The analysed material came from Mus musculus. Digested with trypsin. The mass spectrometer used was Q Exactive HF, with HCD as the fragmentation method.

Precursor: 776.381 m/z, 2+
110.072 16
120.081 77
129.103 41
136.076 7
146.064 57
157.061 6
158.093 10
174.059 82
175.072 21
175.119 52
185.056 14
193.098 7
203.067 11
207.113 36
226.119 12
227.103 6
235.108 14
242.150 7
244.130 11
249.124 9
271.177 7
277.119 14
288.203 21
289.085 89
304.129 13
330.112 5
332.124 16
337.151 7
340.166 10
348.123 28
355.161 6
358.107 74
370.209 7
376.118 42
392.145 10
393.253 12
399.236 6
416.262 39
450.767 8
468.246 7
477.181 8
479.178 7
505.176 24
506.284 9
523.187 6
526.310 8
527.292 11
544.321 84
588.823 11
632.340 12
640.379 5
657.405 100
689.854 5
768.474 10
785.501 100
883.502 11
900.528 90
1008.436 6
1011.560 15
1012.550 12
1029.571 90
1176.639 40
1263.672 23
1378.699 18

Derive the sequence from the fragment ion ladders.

The precursor ion at m/z 776.381 carries charge 2+, so its neutral mass is 1550.747 Da.

y series, C-terminal end first, starting from the mass of water plus a proton (19.018):
y1 175.119: +156.101 = R
y2 288.203: +113.084 = L/I
y3 416.262: +128.059 = Q
y4 544.321: +128.059 = Q
y5 657.405: +113.084 = L/I
y6 785.501: +128.096 = K
y7 900.528: +115.027 = D
y8 1029.571: +129.043 = E
y9 1176.639: +147.068 = F
y10 1263.672: +87.033 = S
y11 1378.699: +115.027 = D
MH+ - last y ion: 173.06 = M with the terminal +42.01

b series (read from the N-terminus; start 1.007, a proton):
b1 174.059: +173.052 = M with the terminal +42.01
b2 289.085: +115.026 = D
b3 376.118: +87.033 = S
b4 523.187: +147.069 = F
b? 1008.436: +485.249 = residues left unassigned

Answer: the peptide is [Acetyl]-MDSFEDKLQQLR, with calculated mass 1550.740 Da. Caveat: nothing in these steps tells L from I.

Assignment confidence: secure
Assignments: y(5) 657.405, y(6) 785.501, y(8) 1029.571, y(7) 900.528, b(2) 289.085, y(4) 544.321, b(1) 174.059, imm. F 120.081, b(3)-H2O 358.107, a(1) 146.064, y(1) 175.119, b(3) 376.118, y(9) 1176.639, y(3) 416.262, int(SF-CO) 207.113, a(3) 348.123, b(4)-H2O 505.176, y(10) 1263.672, y(2) 288.203, int(DS-CO) 175.072, y(11) 1378.699, y(8)-H2O 1011.560, int(FE) 277.119, int(DS-H2O) 185.056, int(SF) 235.108, y(8)-NH3 1012.550, y(6)²⁺ 393.253, y(10)²⁺ 632.340, y(7)-NH3 883.502, int(DS) 203.067, int(DK) 244.130, y(4)-NH3 527.292, y(9)²⁺ 588.823, int(FED) 392.145, y(6)-NH3 768.474, y(1)-NH3 158.093, int(FE-CO) 249.124, y(8)-H2O²⁺ 506.284, y(7)²⁺ 450.767, y(4)-H2O 526.310, int(DSFE) 479.178, y(2)-NH3 271.177, int(LQQ) 370.209, int(LQ) 242.150, y(3)-NH3 399.236, b(4) 523.187, b(8) 1008.436, y(11)²⁺ 689.854, y(5)-NH3 640.379